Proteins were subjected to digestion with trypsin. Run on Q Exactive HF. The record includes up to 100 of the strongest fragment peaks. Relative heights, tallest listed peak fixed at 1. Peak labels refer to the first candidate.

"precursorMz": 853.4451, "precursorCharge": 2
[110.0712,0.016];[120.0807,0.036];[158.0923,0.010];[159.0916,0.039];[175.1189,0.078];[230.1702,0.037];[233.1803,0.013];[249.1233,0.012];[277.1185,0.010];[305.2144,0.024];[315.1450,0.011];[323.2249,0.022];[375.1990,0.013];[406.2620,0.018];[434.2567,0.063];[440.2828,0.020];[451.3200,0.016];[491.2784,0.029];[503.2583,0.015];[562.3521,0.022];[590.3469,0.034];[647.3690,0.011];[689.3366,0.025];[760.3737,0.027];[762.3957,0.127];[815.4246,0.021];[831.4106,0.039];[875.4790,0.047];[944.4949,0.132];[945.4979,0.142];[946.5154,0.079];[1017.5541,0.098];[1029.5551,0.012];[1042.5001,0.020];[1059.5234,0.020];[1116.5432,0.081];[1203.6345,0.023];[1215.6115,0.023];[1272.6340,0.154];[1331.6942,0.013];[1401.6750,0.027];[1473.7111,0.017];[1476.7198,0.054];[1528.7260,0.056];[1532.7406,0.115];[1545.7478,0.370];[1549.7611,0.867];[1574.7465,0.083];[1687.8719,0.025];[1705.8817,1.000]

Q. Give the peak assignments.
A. 175.1189 y1, 375.1990 y3, 503.2583 y4, 689.3366 y5, 760.3737 y6, 831.4106 y7, 944.4949 y8, 1059.5234 y9, 1116.5432 y10, 1215.6115 y11, 1272.6340 y12, 434.2567 b1, 491.2784 b2, 590.3469 b3, 647.3690 b4, 762.3957 b5, 875.4790 b6, 946.5154 b7, 1017.5541 b8, 1203.6345 b9, 1331.6942 b10, 158.0923 y1-NH3, 1042.5001 y9-NH3, 406.2620 a1, 562.3521 a3, 1705.8817 parent, 159.0916 imm. W, 305.2144 whole tag, 945.4979 y8 isotope

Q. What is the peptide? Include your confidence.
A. [TMTpro]-EGVGDIAAWQAER (near certain)